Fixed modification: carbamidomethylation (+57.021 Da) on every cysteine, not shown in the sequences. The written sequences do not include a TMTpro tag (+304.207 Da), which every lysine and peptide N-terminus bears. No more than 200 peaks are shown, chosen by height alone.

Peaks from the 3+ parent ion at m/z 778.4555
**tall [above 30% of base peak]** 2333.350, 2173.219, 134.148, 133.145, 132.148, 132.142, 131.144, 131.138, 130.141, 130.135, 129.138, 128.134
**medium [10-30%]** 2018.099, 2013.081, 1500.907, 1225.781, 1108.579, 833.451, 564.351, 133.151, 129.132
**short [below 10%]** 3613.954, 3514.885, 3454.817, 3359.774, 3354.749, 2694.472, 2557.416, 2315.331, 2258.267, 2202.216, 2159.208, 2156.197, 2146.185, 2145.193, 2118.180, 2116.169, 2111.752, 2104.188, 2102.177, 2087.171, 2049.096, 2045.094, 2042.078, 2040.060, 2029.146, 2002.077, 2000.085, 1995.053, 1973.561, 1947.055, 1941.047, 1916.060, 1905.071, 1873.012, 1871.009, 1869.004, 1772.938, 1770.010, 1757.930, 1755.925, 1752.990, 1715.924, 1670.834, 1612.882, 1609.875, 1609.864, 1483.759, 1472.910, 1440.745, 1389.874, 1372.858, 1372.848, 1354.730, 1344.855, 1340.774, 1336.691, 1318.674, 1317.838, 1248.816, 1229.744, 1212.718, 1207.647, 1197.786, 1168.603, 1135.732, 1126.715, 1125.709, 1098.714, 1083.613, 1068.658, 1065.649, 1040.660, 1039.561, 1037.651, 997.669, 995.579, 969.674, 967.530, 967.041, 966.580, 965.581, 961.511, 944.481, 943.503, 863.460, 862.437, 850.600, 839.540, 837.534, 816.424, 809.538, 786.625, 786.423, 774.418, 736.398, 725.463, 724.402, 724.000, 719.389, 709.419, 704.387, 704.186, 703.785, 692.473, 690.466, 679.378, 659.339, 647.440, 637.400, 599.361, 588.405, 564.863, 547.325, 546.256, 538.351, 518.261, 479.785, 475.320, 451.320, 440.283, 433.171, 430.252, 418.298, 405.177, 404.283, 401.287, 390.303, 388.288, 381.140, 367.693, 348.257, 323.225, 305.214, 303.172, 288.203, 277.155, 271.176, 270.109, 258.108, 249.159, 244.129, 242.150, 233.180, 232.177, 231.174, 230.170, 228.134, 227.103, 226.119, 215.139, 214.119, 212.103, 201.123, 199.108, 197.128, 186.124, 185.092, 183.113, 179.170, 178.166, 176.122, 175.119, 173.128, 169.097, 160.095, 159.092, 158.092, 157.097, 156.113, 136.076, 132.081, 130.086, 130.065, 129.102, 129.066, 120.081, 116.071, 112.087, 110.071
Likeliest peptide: LKFEVFQPGDYIIR (confidence 99%)
Modified residues: only the fixed ones
Chemical formula: C99[13C]14H175N21[15N]4O27
Calculated mass: 2332.3440 Da
From protein: Potassium/sodium hyperpolarization-activated cyclic nucleotide-gated channel 2 (Hcn2, Q9JKA9)
Residues: 533-546
Organism: Rattus norvegicus
Labelled peaks: [(175.119, "y1"), (288.203, "y2"), (401.287, "y3"), (564.351, "y4"), (679.378, "y5"), (736.398, "y6"), (833.451, "y7"), (961.511, "y8"), (1108.579, "y9"), (1207.647, "y10"), (1336.691, "y11"), (1483.759, "y12"), (1916.060, "y13"), (418.298, "b1"), (850.600, "b2"), (997.669, "b3"), (1225.781, "b5"), (1372.848, "b6"), (1500.907, "b7"), (1770.010, "b10"), (967.041, "b11 2+"), (158.092, "y1-NH3"), (271.176, "y2-NH3"), (547.325, "y4-NH3"), (816.424, "y7-NH3"), (943.503, "y8-H2O"), (944.481, "y8-NH3"), (1318.674, "y11-H2O"), (1752.990, "b10-NH3"), (2029.146, "b12-NH3"), (390.303, "a1"), (969.674, "a3"), (1197.786, "a5"), (1344.855, "a6"), (1472.910, "a7"), (2333.350, "precursor"), (270.109, "internal PGD"), (433.171, "internal PGDY"), (546.256, "internal PGDYI"), (659.339, "internal PGDYII"), (709.419, "internal KFE"), (112.087, "R-NH3 immonium"), (120.081, "F immonium"), (136.076, "Y immonium"), (305.214, "intact tag"), (128.134, "reporter ion"), (129.132, "reporter ion"), (129.138, "reporter ion"), (130.135, "reporter ion"), (130.141, "reporter ion"), (131.138, "reporter ion"), (131.144, "reporter ion"), (132.142, "reporter ion"), (132.148, "reporter ion"), (133.145, "reporter ion"), (133.151, "reporter ion"), (134.148, "reporter ion"), (176.122, "y1 13C")]

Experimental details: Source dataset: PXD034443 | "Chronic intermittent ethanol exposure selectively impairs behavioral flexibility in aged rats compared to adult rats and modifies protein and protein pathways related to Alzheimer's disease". The material is from Rattus norvegicus. Conditions of this sample: material: hippocampus; time: aged (70 weeks old at start); tmt mix: ethanol gavage and water gavage rats; fraction: 18. Peptides were produced with trypsin as the protease. Instrument | Q Exactive HF.